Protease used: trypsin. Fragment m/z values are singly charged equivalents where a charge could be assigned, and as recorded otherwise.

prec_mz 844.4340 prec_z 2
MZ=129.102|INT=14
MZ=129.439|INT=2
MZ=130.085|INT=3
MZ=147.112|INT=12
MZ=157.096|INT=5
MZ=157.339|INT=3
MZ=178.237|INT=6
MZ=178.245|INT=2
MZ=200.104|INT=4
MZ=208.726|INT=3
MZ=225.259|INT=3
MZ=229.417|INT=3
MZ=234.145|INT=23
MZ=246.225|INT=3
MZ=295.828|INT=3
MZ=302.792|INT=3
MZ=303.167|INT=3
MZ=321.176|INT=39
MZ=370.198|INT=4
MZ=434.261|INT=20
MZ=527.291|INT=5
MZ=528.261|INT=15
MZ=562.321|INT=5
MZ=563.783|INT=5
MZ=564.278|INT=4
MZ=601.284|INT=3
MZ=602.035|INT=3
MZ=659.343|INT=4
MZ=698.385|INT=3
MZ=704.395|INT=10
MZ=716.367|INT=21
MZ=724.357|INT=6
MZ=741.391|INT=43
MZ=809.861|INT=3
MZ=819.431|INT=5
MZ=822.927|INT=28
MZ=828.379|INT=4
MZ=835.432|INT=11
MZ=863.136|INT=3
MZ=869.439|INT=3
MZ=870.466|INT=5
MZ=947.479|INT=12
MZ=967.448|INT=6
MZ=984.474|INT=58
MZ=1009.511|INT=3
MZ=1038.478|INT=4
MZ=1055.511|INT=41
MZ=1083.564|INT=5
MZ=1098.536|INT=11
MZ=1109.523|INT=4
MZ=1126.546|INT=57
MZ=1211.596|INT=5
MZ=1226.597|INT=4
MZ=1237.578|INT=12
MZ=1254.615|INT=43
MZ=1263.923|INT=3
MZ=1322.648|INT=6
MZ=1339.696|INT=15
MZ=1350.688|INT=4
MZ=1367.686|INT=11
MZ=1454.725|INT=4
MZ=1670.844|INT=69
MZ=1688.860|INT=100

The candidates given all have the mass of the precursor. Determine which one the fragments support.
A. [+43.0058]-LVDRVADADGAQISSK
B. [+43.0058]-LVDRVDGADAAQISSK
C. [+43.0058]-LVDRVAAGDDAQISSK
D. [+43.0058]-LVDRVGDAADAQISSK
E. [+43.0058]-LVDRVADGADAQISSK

Option B, [+43.0058]-LVDRVDGADAAQISSK.

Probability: 85%
Peak labels: 984.474 -> b9, 1126.546 -> b11, 1254.615 -> b12, 741.391 -> b6, 1055.511 -> b10, 321.176 -> y3, 234.145 -> y2, 434.261 -> y4, 1339.696 -> a13, 528.261 -> b10++, 129.102 -> a1, 147.112 -> y1, 1237.578 -> b12-NH3, 947.479 -> y10, 1367.686 -> b13, 835.432 -> precursor-H2O++, 704.395 -> y7, 967.448 -> b9-NH3, 724.357 -> b6-NH3, 819.431 -> y8, 527.291 -> b4, 563.783 -> b11++, 562.321 -> y5, 157.096 -> b1, 1350.688 -> b13-NH3, 1109.523 -> b11-NH3, 1038.478 -> b10-NH3, 200.104 -> int. AQ, 1454.725 -> b14, 659.343 -> y13++, 869.439 -> b8, 303.167 -> y3-H2O, 130.085 -> y1-NH3